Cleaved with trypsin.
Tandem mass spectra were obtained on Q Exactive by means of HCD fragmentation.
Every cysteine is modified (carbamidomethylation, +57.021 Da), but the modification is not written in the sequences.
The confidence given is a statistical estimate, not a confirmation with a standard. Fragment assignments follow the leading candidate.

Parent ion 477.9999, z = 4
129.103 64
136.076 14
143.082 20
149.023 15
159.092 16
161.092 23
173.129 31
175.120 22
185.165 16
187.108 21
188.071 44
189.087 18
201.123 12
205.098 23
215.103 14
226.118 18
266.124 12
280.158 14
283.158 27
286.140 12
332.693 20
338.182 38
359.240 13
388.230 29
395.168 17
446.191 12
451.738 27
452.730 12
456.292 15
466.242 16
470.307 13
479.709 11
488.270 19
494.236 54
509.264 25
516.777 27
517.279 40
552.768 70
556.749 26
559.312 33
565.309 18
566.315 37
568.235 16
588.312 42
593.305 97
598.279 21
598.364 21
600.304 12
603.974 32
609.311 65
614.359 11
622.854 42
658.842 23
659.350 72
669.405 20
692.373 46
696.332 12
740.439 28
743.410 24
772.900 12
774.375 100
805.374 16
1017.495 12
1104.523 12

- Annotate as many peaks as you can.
  - 175.120: y(1)
- 388.230: y(3)
- 517.279: y(4)
- 588.312: y(5)
- 659.350: y(6)
- 774.375: y(7)
- 451.738: y(8)^2
- 1017.495: y(9)
- 1104.523: y(10)
- 552.768: y(10)^2
- 609.311: y(11)^2
- 658.842: y(12)^2
- 772.900: y(14)^2
- 603.974: y(17)^3
- 494.236: b(5)
- 593.305: b(6)
- 692.373: b(7)
- 600.304: y(11)-H2O^2
- 129.103: a(2)
- 466.242: a(5)
- 565.309: a(6)
- 143.082: AA internal
- 173.129: LS-CO internal
- 201.123: LS internal
- 266.124: GAH internal
- 395.168: GAHE internal
- 446.191: SDKD internal

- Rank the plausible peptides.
  VGAHEVVLSDKDAAENVR
Confidence in the match: 99%

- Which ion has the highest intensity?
  The peak at m/z 774.375 is the ion y(7), which here means the last 7 residues (DAAENVR), charge 1+.